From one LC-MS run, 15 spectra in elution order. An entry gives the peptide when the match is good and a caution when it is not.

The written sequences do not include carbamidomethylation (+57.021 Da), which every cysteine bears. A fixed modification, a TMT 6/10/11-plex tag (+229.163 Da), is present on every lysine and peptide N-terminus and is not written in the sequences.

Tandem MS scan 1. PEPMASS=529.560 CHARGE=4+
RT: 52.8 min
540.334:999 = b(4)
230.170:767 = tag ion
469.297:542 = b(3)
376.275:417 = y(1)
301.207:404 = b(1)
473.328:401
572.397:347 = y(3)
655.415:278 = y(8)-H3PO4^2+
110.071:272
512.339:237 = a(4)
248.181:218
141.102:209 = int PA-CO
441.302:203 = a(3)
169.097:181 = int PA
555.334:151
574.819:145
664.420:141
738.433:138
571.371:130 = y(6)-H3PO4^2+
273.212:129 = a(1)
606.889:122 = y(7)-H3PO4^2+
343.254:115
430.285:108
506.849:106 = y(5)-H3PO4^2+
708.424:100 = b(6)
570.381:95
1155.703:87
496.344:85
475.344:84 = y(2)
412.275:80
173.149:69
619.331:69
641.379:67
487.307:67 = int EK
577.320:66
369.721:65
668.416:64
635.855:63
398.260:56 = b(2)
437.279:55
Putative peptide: APAAPAPAEKT[Phospho]PVK
Reliability: 99%
Molecular formula: C85[13C]12H163N19[15N]3O27P; Source protein: Histone H1.4 (H1-4, P10412); Organism: Homo sapiens; Cleavage: one end was not made by the enzyme; Order not fixed by the main ion series: P5-A6, P7-T11

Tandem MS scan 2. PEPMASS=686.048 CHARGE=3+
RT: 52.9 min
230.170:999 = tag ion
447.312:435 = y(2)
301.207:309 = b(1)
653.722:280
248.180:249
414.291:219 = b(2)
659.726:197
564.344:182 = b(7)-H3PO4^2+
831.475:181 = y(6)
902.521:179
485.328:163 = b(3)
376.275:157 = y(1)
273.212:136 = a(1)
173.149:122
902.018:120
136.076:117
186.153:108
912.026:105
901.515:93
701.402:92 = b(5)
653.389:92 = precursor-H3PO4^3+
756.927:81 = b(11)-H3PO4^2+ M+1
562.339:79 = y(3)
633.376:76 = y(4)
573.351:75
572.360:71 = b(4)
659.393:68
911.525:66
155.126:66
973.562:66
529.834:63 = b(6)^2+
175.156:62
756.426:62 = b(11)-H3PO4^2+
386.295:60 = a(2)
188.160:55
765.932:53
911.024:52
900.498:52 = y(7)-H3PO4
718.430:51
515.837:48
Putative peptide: ALASEKS[Phospho]PTADAK
Reliability: 99%
Molecular formula: C78[13C]12H154N18[15N]3O30P; Source protein: Ladinin-1 (LAD1, O00515); Organism: Homo sapiens; Order not fixed by the main ion series: P8-T9

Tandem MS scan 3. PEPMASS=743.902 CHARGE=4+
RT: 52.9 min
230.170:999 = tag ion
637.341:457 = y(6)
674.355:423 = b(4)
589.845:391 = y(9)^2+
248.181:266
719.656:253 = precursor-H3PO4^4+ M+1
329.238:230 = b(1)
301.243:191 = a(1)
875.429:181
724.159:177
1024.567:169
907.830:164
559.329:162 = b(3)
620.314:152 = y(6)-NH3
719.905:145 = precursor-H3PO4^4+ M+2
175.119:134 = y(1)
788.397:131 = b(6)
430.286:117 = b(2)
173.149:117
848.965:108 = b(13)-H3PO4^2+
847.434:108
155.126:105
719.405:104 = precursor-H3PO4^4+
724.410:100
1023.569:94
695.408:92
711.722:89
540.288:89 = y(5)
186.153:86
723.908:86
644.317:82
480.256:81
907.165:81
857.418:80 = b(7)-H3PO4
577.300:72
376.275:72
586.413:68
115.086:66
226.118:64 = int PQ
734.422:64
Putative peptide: VTEN[Deamidated]GGS[Phospho]PQGIKSPSKPPGPNR
Reliability: 90%
Molecular formula: C117[13C]12H214N32[15N]3O42P; Source protein: Ras-responsive element-binding protein 1 (RREB1, Q92766); Organism: Homo sapiens; Order not fixed by the main ion series: S7-S13, P14-K16, P18-N21

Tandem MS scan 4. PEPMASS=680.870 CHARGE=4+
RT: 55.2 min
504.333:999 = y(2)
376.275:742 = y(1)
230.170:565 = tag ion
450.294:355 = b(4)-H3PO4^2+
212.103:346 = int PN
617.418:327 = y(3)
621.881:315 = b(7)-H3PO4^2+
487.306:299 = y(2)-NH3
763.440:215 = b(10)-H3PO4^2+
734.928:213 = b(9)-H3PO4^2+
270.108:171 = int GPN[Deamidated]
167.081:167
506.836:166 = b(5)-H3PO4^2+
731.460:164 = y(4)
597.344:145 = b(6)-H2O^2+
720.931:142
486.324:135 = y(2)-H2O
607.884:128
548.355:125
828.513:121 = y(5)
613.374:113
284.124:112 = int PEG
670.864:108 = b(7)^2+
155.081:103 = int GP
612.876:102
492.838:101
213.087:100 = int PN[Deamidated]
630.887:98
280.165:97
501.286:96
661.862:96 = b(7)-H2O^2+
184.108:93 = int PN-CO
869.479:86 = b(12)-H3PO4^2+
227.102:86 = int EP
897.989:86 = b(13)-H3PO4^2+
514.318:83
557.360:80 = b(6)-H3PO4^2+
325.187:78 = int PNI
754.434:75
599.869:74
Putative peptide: KRSS[Phospho]ITEPEGPN[Deamidated]GPNIQK
Reliability: 90%
Molecular formula: C106[13C]12H198N28[15N]3O39P; Source protein: Apoptosis-stimulating of p53 protein 2 (TP53BP2, Q13625); Organism: Homo sapiens; Order not fixed by the main ion series: K1-E7, P8-G13

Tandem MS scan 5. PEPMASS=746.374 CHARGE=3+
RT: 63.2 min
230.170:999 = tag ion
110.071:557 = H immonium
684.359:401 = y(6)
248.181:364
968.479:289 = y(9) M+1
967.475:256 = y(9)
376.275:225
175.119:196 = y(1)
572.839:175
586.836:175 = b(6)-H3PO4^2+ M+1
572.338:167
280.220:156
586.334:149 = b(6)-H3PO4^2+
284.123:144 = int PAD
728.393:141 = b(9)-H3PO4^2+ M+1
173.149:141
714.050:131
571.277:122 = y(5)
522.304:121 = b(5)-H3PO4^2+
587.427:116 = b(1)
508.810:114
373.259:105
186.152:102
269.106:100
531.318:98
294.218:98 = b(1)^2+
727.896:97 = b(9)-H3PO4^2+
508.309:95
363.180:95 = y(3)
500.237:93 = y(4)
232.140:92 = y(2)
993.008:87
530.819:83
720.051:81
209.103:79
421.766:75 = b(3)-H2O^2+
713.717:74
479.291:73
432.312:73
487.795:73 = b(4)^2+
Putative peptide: KWSNS[Phospho]QPADLAHMGR isolated at M+1
Reliability: 60%
Alternative assignments: KWS[Phospho]NSQPADLAHMGR isolated at M+1, probability 40%
Source protein: SH2 domain-containing protein 3A (SH2D3A, Q9BRG2); Organism: Homo sapiens

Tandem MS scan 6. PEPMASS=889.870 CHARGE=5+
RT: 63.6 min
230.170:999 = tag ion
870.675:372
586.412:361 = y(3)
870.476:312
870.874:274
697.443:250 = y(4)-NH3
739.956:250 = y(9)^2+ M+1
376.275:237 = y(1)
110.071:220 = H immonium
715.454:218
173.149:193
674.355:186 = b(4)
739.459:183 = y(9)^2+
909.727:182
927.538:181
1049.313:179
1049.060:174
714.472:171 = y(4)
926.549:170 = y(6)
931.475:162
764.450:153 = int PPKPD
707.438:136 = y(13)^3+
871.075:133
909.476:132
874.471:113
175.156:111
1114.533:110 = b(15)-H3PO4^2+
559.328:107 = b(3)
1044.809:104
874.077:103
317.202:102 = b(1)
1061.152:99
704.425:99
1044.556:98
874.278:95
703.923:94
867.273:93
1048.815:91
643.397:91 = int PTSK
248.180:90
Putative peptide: SLEN[Deamidated]ET[Phospho]LNKEEDCHSPTSKPPKPDQPLK
Reliability: 85%
Molecular formula: C176[13C]20H320N42[15N]5O64PS; Source protein: Eukaryotic translation initiation factor 4B (EIF4B, P23588); Organism: Homo sapiens; Order not fixed by the main ion series: L2-E3, E5-S15, P16-K19, P20-K22, P23-D24, P26-L27

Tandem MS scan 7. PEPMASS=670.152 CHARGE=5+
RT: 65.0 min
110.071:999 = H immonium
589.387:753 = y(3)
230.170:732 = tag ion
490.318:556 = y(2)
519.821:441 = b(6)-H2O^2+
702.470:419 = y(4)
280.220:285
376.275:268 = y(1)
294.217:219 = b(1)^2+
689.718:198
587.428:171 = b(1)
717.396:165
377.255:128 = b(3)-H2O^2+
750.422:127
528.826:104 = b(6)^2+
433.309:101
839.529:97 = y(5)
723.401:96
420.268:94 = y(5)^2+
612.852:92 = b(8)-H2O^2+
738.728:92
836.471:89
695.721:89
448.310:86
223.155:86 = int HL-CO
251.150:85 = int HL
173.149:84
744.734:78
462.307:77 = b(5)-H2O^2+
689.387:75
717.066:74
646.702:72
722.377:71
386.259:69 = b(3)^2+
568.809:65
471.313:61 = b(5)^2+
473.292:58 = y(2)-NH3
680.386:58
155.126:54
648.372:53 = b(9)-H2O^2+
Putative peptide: KPSGLN[Deamidated]GEAS[Phospho]KS[Phospho]QEM[Oxidation]VHLVNK
Reliability: 35%
Alternative assignments: KPS[Phospho]GLNGEASKS[Phospho]QEM[Oxidation]VHLVNK isolated at M+1, probability 25%; KPS[Phospho]GLNGEAS[Phospho]KSQEM[Oxidation]VHLVNK isolated at M+1, probability 25%
Source protein: CD44 antigen (CD44, P16070); Organism: Homo sapiens

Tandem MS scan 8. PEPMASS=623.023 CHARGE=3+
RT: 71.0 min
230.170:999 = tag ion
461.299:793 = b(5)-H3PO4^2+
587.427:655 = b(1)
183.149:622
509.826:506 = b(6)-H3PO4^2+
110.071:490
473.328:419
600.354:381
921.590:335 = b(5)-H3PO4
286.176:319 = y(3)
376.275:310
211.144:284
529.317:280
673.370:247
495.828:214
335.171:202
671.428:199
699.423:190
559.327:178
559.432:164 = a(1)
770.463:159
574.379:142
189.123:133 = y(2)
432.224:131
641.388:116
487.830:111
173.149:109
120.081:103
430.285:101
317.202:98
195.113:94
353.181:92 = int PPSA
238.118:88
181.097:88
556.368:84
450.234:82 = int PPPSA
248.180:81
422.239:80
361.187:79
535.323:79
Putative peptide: KPPGT[Phospho]PPPSALPLG
Reliability: 90%
Molecular formula: C78[13C]8H142N17[15N]2O24P; Source protein: Golgi reassembly-stacking protein 1 (GORASP1, Q9BQQ3); Organism: Homo sapiens; Cleavage: one end was not made by the enzyme; Order not fixed by the main ion series: P2-L11, L13-G14

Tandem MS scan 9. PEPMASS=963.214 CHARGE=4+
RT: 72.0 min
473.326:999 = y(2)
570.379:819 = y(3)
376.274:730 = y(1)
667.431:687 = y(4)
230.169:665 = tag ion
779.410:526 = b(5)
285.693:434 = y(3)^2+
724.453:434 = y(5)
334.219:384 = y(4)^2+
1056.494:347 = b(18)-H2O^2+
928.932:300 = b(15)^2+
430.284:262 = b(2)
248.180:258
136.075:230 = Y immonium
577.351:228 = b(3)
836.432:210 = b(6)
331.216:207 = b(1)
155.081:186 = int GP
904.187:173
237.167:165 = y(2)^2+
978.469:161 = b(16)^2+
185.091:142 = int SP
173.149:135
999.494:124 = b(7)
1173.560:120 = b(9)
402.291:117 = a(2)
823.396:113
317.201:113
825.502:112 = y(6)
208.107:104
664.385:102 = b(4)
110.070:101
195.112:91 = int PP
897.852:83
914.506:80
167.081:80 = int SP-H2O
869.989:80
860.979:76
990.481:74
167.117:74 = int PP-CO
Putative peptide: TVFSN[Deamidated]GYSSPSMRPDVSSPPSSSST[Phospho]ATTGPPPK
Reliability: 90%
Molecular formula: C157[13C]8H260N39[15N]2O60PS; Source protein: Glucocorticoid receptor (NR3C1, P04150); Organism: Homo sapiens; Order not fixed by the main ion series: P10-D15, S17-T27

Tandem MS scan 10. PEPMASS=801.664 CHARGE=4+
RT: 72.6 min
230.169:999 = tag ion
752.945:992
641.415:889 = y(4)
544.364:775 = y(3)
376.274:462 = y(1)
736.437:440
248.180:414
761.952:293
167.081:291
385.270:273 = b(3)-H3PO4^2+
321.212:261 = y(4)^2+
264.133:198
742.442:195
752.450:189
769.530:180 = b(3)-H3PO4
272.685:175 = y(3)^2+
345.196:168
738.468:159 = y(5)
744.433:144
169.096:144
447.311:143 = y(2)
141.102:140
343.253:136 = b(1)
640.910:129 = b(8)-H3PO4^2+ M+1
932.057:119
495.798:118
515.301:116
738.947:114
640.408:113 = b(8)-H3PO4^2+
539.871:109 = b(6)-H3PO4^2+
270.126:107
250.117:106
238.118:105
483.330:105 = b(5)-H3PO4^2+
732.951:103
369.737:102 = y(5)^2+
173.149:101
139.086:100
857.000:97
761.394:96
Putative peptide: LKS[Phospho]PVLSNTTTEPASTMS[Phospho]PPPAK isolated at M+2
Reliability: 50%
Alternative assignments: LKS[Phospho]PVLSNTTTEPAS[Phospho]TMSPPPAK isolated at M+2, probability 10%; LKS[Phospho]PVLSNTTTEPAST[Phospho]MSPPPAK isolated at M+2, probability 10%; LKS[Phospho]PVLSNTTT[Phospho]EPASTMSPPPAK isolated at M+2, probability 5%

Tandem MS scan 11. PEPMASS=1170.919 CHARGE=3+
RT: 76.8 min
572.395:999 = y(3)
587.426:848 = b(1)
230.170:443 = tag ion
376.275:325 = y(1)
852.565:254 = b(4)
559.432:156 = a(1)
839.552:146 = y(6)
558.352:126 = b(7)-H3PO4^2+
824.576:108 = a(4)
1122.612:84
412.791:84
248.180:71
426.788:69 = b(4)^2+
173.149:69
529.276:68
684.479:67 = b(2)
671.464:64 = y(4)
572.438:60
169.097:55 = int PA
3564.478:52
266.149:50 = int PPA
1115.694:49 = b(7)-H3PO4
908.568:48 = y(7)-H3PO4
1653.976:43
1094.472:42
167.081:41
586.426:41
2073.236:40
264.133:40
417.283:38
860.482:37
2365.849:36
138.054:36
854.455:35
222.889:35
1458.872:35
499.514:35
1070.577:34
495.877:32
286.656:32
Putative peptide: KPPAPPS[Phospho]PVQSQS[Phospho]PSTNWS[Phospho]PAVPVK
Reliability: 50%
Alternative assignments: KPPAPPS[Phospho]PVQSQSPS[Phospho]TNWS[Phospho]PAVPVK, probability 15%; KPPAPPS[Phospho]PVQS[Phospho]QSPSTNWS[Phospho]PAVPVK, probability 15%; KPPAPPS[Phospho]PVQSQSPST[Phospho]NWS[Phospho]PAVPVK, probability 10%
Source protein: Serine/arginine repetitive matrix protein 1 (SRRM1, Q8IYB3); Organism: Homo sapiens

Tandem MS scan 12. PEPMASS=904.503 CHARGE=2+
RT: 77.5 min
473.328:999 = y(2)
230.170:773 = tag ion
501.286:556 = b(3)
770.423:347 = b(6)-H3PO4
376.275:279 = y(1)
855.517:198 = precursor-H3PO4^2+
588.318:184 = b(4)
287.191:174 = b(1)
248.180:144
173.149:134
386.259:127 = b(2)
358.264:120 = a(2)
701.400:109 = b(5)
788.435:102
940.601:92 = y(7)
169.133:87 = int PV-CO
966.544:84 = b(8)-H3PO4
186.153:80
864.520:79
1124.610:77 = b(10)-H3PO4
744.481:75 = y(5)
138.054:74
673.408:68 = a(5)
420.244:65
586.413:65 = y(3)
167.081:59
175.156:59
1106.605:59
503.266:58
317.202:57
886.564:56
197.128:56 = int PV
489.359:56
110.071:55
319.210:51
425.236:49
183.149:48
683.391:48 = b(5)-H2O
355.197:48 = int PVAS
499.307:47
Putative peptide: GVDSLS[Phospho]PVASLPK
Reliability: 99%
Molecular formula: C72[13C]8H137N16[15N]2O26P; Source protein: Zinc finger MYM-type protein 2 (ZMYM2, Q9UBW7); Organism: Homo sapiens; Cleavage: one end was not made by the enzyme; Order not fixed by the main ion series: P7-V8, A9-S10

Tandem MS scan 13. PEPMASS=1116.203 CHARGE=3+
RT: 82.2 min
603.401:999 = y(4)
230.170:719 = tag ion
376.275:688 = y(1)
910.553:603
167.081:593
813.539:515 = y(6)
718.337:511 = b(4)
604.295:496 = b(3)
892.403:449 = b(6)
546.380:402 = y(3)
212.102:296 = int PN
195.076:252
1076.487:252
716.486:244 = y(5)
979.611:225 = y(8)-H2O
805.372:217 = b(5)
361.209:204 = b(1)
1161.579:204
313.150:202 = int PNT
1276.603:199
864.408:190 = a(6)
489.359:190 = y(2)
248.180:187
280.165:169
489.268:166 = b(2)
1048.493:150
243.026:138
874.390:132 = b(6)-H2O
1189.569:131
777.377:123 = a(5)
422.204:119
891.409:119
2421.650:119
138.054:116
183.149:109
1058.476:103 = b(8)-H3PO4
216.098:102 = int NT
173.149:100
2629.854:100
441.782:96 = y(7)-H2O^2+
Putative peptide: MQN[Deamidated]NSSPS[Phospho]ISPNTSFTSDGSPSPLGGIK
Reliability: 85%
Molecular formula: C133[13C]8H227N34[15N]2O53PS; Source protein: 5'-3' exoribonuclease 2 (XRN2, Q9H0D6); Organism: Homo sapiens; Order not fixed by the main ion series: P7-S22

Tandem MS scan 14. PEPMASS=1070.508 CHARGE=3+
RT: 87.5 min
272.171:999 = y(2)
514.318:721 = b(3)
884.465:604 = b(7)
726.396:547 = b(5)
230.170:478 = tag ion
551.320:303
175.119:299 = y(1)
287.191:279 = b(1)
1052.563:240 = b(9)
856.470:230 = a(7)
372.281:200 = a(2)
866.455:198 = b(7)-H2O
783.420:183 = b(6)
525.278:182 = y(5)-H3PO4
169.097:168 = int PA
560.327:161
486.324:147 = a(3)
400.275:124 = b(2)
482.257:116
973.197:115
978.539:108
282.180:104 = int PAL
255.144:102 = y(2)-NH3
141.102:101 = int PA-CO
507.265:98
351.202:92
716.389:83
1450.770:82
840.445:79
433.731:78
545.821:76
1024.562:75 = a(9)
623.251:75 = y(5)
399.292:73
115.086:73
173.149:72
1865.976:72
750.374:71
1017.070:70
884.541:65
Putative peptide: GLNPDGTPALS[Phospho]TLGGFS[Phospho]PASKPSS[Phospho]PR
Reliability: 30%
Alternative assignments: GLNPDGTPALST[Phospho]LGGFS[Phospho]PASKPSS[Phospho]PR, probability 20%; GLNPDGTPALSTLGGFS[Phospho]PAS[Phospho]KPSS[Phospho]PR, probability 15%; GLNPDGTPALS[Phospho]T[Phospho]LGGFSPASKPSS[Phospho]PR, probability 5%

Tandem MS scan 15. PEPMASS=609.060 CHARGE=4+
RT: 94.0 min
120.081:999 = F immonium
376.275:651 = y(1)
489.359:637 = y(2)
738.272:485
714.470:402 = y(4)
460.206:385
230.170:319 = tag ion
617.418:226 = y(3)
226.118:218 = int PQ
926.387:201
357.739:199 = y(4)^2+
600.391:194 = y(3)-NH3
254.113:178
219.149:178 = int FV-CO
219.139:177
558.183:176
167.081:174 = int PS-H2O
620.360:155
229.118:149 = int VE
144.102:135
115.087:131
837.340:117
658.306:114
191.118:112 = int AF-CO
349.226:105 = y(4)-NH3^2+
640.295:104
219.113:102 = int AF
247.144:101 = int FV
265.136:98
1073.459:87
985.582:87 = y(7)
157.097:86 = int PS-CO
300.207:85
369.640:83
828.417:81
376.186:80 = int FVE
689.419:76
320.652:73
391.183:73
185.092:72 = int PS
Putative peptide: CS[Phospho]PTVAFVEFPSSPQLK isolated at M+1
Reliability: 45%
Alternative assignments: CSPT[Phospho]VAFVEFPSSPQLK isolated at M+1, probability 40%
Source protein: LIM and calponin homology domains-containing protein 1 (LIMCH1, Q9UPQ0); Organism: Homo sapiens

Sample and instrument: This one is from Homo sapiens. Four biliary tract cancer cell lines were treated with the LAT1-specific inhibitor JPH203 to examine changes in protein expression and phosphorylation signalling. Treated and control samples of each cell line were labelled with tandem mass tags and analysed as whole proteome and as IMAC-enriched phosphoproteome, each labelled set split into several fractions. Sample conditions: strain: HuCCT1; material: biliary tract cancer cells; extract: IMAC phosphopeptide enrichment. Proteolytic enzyme: trypsin. Acquired on Q Exactive.